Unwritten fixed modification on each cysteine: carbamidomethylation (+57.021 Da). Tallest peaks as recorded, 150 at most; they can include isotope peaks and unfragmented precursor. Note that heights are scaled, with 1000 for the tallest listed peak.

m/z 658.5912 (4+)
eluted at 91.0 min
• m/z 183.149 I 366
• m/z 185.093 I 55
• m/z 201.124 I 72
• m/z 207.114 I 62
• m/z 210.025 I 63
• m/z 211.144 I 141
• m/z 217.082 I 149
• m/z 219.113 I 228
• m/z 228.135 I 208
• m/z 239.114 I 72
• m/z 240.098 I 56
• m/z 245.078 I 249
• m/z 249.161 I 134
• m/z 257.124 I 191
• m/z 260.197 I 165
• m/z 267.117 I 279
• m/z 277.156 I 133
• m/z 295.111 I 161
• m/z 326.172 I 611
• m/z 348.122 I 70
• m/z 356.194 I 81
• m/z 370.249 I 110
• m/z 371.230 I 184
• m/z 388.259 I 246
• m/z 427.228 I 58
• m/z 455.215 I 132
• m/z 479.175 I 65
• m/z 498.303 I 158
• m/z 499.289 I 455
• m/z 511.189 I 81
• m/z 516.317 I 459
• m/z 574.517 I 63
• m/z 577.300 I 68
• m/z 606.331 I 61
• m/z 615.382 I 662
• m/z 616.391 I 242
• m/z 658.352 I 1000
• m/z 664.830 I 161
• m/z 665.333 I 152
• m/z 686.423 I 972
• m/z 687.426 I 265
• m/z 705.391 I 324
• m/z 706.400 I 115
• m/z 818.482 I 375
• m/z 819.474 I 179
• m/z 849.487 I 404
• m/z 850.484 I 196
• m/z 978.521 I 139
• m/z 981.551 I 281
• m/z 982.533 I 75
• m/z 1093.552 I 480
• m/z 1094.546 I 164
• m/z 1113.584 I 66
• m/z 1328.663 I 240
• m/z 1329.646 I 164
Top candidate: KKGYEVIYMTDPIDEYAVQQLK
Probability correct: 0.99
Mods: none | Theoretical neutral mass: 2630.3302 Da | Mass error: +2.1 ppm | Intensity explained: 81% | Bonds covered: 13 of 21 | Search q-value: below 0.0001 | From protein: Heat shock protein 90 (BN1205_082150, A0A0F7V6Y1) | Taxon: Toxoplasma gondii | Neutral mass: 2630.336 Da
Fragment assignments:
183.149: internal PI-CO
211.144: internal PI
217.082: internal TD
228.135: internal VQ
245.078: internal DE
249.161: internal IY-CO
257.124: internal QQ
260.197: y2+
267.117: internal YM-CO
277.156: internal IY
295.111: internal YM
326.172: internal DPI
348.122: internal MTD
356.194: internal VQQ
370.249: y3-H2O+
371.230: y3-NH3+
388.259: y3+
455.215: internal PIDE
498.303: y4-H2O+
499.289: y4-NH3+
511.189: internal YMTD
516.317: y4+
606.331: b5+
615.382: y5+
616.391: y5+ isotope
664.830: b11++
665.333: b11++ isotope
686.423: y6+
687.426: y6+ isotope
705.391: b6+
706.400: b6+ isotope
818.482: b7+
849.487: y7+
850.484: y7+ isotope
978.521: y8+
981.551: b8+
1093.552: y9+
1094.546: y9+ isotope
1328.663: b11+

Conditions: Sample source (organism): Toxoplasma gondii RH. Experimental condition: strain: RH; material: tachyzoites (purified from human foreskin fibroblasts); treatment: biotin 160 µM; time: 18 h; medium: D10 medium on human foreskin fibroblasts; extract: streptavidin pull-down of biotinylated proteins, on-bead trypsin digest. The protease here was trypsin. Tandem mass spectra were obtained on Q Exactive.